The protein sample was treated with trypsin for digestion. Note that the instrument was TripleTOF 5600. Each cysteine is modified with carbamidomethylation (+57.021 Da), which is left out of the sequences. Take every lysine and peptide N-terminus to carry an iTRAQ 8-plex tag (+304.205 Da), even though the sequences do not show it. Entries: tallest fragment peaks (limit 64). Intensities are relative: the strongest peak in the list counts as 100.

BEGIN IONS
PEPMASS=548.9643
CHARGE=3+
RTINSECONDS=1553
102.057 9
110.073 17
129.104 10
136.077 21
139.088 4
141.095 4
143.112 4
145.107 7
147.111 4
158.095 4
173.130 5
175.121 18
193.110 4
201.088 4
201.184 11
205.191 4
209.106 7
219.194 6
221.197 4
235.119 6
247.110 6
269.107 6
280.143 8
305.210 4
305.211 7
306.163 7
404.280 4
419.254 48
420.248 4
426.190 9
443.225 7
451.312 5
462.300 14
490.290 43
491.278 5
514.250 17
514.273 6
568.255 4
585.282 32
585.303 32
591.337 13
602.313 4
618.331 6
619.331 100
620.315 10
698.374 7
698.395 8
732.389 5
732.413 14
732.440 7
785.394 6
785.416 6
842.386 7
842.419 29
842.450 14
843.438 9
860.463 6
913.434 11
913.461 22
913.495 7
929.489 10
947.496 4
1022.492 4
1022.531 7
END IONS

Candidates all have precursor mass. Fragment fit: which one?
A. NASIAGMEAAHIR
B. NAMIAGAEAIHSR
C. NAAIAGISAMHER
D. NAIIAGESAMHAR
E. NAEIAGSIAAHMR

E

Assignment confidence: 99%
Peak annotations:
- b3, 619.331
- b1, 419.254
- b2, 490.290
- y5, 585.282
- y8, 842.419
- y9, 913.461
- y1, 175.121
- y4, 514.250
- imm H, 110.073
- a2, 462.300
- b6-H2O, 842.450
- b4, 732.413
- a3, 591.337
- b7-H2O, 929.489
- b6-NH3, 843.438
- y3-NH3, 426.190
- y3, 443.225
- y6, 698.374
- y2, 306.163
- tag ion, 305.211
- b6, 860.463
- internal HM, 269.107
- y7, 785.416
- b7, 947.496
- y5-NH3, 568.255
- b3-NH3, 602.313
- y1-NH3, 158.095